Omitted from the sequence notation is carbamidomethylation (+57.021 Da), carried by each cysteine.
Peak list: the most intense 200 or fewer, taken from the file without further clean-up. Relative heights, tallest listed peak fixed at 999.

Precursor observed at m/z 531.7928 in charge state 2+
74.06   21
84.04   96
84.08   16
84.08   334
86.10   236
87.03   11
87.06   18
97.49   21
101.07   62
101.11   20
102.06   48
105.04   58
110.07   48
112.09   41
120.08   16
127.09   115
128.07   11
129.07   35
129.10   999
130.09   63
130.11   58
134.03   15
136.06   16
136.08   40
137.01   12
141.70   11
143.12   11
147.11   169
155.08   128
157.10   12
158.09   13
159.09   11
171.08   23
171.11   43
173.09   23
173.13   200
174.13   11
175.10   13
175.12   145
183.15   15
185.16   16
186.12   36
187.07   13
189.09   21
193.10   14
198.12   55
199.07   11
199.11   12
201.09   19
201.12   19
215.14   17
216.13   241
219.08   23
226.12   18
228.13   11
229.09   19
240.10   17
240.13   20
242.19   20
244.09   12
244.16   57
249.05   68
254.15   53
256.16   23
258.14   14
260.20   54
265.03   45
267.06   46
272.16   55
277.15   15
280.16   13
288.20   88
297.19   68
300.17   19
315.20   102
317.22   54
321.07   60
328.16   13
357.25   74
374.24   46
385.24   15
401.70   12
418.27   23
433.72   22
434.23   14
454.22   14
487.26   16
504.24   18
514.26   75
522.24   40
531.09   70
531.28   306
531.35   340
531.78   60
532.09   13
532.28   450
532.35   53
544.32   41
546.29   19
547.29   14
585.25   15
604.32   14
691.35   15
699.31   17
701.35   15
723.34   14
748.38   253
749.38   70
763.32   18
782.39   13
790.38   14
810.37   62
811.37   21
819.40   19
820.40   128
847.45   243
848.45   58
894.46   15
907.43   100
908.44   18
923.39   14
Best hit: SKVGSTENIK
P(correct): 99%
Also possible: none
Formula: C44H79N13O17 | Precursor error: -0.6 ppm | Backbone bonds with an ion: 6 of 9 | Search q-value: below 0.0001
Assignments: T immonium at 74.06, E-H2O immonium at 84.04, K-NH3 immonium at 84.08, L/I immonium at 86.10, N immonium at 87.06, K immonium at 101.11, E immonium at 102.06, y1-H2O+ at 129.10, y1-NH3+ at 130.09, y1-H2O+ isotope at 130.11, y1+ at 147.11, b2-H2O+ at 198.12, b2-NH3+ at 199.11, b2+ at 216.13, y2-H2O+ at 242.19, y2+ at 260.20, b3-H2O+ at 297.19, b3+ at 315.20, y3+ at 374.24, y5+ at 604.32, y7+ at 748.38, y7+ isotope at 749.38, y8+ at 847.45, y8+ isotope at 848.45

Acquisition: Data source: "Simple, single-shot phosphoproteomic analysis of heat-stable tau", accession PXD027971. The study's record names Macaca mulatta and Rattus norvegicus. The sample: material: dorsolateral prefrontal cortex; time: 25.3 years of age; age group: aged; extract: heat-stable fraction, total lysate (unenriched). Digested with trypsin. Source instrument: Q Exactive.